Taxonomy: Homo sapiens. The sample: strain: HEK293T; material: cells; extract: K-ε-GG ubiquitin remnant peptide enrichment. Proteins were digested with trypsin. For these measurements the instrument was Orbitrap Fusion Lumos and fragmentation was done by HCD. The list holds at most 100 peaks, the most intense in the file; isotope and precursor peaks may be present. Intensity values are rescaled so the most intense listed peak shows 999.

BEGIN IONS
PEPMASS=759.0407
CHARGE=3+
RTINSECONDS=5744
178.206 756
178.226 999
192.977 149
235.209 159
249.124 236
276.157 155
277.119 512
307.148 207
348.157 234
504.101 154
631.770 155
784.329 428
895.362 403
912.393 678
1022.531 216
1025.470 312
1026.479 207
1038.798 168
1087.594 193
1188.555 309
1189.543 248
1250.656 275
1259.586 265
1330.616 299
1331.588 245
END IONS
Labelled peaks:
y2 +C(+57.02)K	307.15
y6	784.33
y7 +Q	912.39
y8 +L	1025.47
y9 +Y	1188.56
y10 +A	1259.59
y11 +A	1330.62
b2 +FE	277.12
b3 +A	348.16
b9	1087.59
b10 +Y	1250.66
y7-NH3	895.36
a2	249.12
y8 M+1	1026.48
Top hit: FEALEK(+114.04)IAAYLQSDQFC(+57.02)K (0.99)
Elemental formula: C102H155N25O32S
Calculated mass: 2274.0991 Da
Precursor mass error: +0.5 ppm
Bonds covered: 9 of 17
Protein: Glutathione S-transferase Mu 3 (GSTM3, P21266)
Residues whose order the peaks leave open: F1-E2, L4-I7, S13-F16, C17-K18